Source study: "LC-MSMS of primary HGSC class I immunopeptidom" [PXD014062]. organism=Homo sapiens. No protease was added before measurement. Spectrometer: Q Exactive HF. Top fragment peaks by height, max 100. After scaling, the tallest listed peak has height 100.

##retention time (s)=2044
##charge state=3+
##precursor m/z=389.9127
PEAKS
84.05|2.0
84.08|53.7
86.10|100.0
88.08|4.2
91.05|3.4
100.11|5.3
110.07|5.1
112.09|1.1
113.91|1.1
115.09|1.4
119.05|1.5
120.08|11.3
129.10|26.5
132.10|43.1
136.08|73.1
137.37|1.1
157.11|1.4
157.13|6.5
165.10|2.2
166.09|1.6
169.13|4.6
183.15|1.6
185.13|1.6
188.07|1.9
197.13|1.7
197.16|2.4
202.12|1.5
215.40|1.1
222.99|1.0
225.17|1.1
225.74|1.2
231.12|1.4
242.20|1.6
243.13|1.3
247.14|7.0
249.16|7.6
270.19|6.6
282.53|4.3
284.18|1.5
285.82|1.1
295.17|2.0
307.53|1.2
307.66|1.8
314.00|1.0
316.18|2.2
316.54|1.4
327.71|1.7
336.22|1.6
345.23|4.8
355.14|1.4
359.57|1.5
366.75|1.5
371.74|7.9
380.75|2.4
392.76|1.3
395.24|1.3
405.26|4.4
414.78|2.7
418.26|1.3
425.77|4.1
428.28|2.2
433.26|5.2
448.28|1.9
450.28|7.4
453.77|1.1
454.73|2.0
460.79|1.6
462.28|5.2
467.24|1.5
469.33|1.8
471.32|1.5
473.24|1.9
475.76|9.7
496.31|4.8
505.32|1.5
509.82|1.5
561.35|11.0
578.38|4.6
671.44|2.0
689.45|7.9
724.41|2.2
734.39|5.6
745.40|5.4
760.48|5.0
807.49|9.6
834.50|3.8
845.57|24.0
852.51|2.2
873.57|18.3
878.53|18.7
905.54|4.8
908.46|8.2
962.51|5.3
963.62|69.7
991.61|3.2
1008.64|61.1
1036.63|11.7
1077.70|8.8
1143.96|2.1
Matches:
- RLYKKALYL (0.99)
Matched intensity: 57% | Cleavages seen: 7 of 8 | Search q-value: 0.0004 | From protein: Ceruloplasmin (CP, P00450) | Position in protein: 65-73 | Order taken from the database: R1-L2
Marked peaks:
86.10: imm. L/I
136.08: imm. Y
1008.64: a8
84.08: imm. K-NH3
132.10: y1
845.57: a7
873.57: b7
1036.63: b8
561.35: b4
689.45: b5
371.74: b6-H2O 2+
270.19: b2
433.26: b3
760.48: b6
345.23: b5 2+
405.26: a3
380.75: b6 2+
428.28: b7-H2O 2+
295.17: y2
671.44: b5-H2O
242.20: a2
336.22: b5-H2O 2+
509.82: b8-H2O 2+
112.09: imm. R-NH3